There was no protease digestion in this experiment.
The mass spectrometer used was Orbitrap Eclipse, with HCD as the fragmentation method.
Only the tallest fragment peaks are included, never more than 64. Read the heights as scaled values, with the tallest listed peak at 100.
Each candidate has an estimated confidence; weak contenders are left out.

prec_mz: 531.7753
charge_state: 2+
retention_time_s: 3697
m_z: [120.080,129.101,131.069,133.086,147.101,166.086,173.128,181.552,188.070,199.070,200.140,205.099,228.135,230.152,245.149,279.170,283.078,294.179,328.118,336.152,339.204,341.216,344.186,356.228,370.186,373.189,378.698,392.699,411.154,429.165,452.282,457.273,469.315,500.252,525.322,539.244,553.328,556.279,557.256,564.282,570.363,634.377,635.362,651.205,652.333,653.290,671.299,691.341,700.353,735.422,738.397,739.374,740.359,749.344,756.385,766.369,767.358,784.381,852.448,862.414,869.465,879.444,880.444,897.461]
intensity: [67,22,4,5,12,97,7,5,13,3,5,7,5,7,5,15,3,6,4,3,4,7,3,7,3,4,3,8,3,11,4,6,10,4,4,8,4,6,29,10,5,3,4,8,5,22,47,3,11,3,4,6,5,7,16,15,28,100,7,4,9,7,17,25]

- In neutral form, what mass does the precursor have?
  (m/z − 1.00728) × 2 = 1061.536 Da.

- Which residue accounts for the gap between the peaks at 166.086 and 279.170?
  The spacing of 113.084 matches leucine or isoleucine (L/I), whose residue mass is 113.084.

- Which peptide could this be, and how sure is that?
  [-17.0265]-QSETKNLLF, probability 99%

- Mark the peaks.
  120.08 [immonium F], 166.09 [y1], 199.07 [b2], 200.14 [int(NL-CO)], 228.14 [int(NL)], 230.15 [int(TK)], 279.17 [y2], 328.12 [b3], 336.15 [b6 2+], 341.22 [int(NLL)], 356.23 [int(KNL)], 392.70 [b7 2+], 411.15 [b4-H2O], 429.17 [b4], 457.27 [int(TKNL)], 469.32 [int(KNLL)], 539.24 [b5-H2O], 557.26 [b5], 653.29 [b6-H2O], 671.30 [b6], 756.39 [a7], 766.37 [b7-H2O], 767.36 [b7-NH3], 784.38 [b7], 869.47 [a8], 879.44 [b8-H2O], 880.44 [b8-NH3], 897.46 [b8]